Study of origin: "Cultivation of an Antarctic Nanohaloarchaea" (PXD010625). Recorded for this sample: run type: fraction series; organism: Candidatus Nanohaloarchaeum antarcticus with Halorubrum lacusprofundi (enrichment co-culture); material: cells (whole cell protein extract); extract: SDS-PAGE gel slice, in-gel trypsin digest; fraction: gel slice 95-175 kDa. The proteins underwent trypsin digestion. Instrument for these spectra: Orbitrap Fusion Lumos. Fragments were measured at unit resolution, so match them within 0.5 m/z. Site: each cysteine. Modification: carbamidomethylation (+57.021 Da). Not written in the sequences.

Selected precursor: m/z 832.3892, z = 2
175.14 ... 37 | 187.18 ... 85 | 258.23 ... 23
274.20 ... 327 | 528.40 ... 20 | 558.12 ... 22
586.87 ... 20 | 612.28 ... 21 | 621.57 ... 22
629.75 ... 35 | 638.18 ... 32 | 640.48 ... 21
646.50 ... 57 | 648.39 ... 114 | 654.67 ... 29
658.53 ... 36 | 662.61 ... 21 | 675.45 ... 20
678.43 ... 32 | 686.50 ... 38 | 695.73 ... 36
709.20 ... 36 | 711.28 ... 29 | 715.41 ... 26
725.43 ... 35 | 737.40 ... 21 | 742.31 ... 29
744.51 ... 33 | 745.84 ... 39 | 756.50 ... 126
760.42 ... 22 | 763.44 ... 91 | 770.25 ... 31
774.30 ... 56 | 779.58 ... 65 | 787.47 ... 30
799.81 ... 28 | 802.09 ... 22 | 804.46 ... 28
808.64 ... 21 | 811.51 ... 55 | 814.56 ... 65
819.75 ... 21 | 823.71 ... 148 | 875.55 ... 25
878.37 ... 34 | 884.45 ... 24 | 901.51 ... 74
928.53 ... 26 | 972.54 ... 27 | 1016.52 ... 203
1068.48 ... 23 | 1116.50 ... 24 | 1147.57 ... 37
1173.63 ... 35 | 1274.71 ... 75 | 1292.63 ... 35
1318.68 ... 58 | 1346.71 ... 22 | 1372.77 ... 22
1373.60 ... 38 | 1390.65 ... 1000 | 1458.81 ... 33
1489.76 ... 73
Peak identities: y1+ +R 175.14, y2+ +V 274.20, y5+ +MQD 648.39, y6+ +D 763.44, y7+ +D 878.37, y11++ 646.50, b9+ 901.51, b10+ +D 1016.52, b11+ +M 1147.57, b13+ +QD 1390.65, y9-NH3+ 1116.50, y10-NH3+ 1173.63, y11-NH3+ 1274.71, b7-H2O+ 612.28, b9-NH3+ 884.45, b13-H2O+ 1372.77, b13-NH3+ 1373.60, p-H2O++ 823.71
Leading candidate: VGSETGVRDDMQDVR [near certain]
Molecular formula: C65H110N22O27S | Theoretical neutral mass: 1662.7631 Da | Precursor mass error: +0.4 ppm | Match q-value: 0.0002 | Precursor neutral mass: 1662.764 Da | Order not fixed by the main ion series: V1-E4, T5-R8, Q12-D13